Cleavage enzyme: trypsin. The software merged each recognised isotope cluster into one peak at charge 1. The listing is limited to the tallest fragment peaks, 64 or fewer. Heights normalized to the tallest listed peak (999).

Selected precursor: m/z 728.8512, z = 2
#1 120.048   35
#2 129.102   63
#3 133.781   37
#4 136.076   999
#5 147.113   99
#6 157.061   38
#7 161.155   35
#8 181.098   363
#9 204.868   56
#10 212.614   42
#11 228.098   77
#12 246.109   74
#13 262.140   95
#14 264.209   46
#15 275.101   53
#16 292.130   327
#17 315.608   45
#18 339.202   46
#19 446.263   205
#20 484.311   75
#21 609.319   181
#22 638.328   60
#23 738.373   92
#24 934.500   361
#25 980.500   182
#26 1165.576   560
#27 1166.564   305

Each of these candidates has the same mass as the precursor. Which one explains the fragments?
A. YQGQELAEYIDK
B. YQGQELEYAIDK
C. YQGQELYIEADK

B, namely YQGQELEYAIDK.

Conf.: confident
What each peak is: y1-H2O = 129.10 | Y immonium = 136.08 | y1 = 147.11 | y2 = 262.14 | b2-NH3 = 275.10 | b2 = 292.13 | y4 = 446.26 | y5 = 609.32 | y6 = 738.37 | y8 = 980.50 | y10 = 1165.58